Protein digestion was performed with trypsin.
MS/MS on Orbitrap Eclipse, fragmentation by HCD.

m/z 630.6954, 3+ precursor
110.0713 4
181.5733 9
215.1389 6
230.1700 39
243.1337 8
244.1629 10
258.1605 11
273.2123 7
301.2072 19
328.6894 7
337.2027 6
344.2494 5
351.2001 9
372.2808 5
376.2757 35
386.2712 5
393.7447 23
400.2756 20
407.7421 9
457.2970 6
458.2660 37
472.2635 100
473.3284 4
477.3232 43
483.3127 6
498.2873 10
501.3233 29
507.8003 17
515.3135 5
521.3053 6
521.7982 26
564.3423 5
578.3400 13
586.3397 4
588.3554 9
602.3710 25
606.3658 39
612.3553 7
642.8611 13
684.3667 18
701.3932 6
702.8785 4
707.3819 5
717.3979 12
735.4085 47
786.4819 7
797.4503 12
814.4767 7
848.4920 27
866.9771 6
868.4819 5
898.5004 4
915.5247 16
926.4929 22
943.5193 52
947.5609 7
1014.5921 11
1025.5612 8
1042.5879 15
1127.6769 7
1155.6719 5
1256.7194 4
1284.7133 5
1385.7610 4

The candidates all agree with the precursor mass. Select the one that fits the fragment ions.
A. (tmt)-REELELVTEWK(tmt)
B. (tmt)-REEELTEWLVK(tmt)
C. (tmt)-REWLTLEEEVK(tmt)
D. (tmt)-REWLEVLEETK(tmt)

D

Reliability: high
Peak assignments:
472.2635	b(5)(2+)
943.5193	b(5)
735.4085	y(4)
477.3232	y(2)
606.3658	y(3)
230.1700	cleaved tag
376.2757	y(1)
848.4920	y(5)
521.7982	b(6)(2+)
926.4929	b(5)-17
684.3667	b(3)-17
915.5247	a(5)
1042.5879	b(6)
642.8611	b(8)(2+)
578.3400	b(7)(2+)
797.4503	b(4)-17
717.3979	y(4)-18
258.1605	b(2)(2+)
1014.5921	a(6)
498.2873	b(2)-17
407.7421	b(4)(2+)
351.2001	b(3)(2+)
588.3554	y(3)-18
243.1337	internal-LE
1025.5612	b(6)-17
786.4819	a(4)
814.4767	b(4)
1127.6769	a(7)
947.5609	y(6)
701.3932	b(3)
215.1389	internal-LE-28
515.3135	b(2)
707.3819	b(9)(2+)
1155.6719	b(7)
386.2712	b(1)
1284.7133	b(8)
1256.7194	a(8)
586.3397	y(8)-18(2+)